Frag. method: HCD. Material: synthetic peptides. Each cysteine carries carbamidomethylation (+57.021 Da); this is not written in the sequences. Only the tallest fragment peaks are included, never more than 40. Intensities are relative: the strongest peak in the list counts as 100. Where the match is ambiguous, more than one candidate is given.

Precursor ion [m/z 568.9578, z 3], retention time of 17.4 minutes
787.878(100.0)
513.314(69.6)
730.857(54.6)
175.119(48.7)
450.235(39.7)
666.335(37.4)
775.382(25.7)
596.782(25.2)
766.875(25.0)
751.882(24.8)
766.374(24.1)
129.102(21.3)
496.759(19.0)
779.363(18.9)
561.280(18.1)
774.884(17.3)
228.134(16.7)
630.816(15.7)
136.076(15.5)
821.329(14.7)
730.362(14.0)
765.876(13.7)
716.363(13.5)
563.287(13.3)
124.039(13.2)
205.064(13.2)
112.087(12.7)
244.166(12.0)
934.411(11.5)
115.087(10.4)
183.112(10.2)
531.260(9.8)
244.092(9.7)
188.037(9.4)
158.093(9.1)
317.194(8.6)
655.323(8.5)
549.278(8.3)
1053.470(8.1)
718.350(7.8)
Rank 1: INEARECYRPVAAR (very strong)
PTMs: only the fixed ones
Elemental formula: C71H117N25O22S
Calculated monoisotopic mass: 1703.8526 Da
Error: -0.6 ppm
Share of listed intensity explained: 71%
Bond coverage: 9 of 13
Precursor neutral mass: 1703.852 Da
Order not shown by the fragments: A4-R5, C7-R9, P10-V11
Fragment matches: immonium R-NH3 112.087; immonium Y 136.076; y1-NH3 158.093; y1 175.119; b2 228.134; internal NE 244.092; y3 317.194; y11+++ 450.235; y8++ 496.759; y5 513.314; y13+++ 531.260; y9++ 561.280; precursor-NH3+++ 563.287; b9++ 596.782; y10-NH3++ 630.816; y11-NH3++ 666.335; b12++ 730.362; y12-NH3++ 730.857; b13++ 765.876; b13++ M+1 766.374; b13++ M+2 766.875; y13-NH3++ 787.878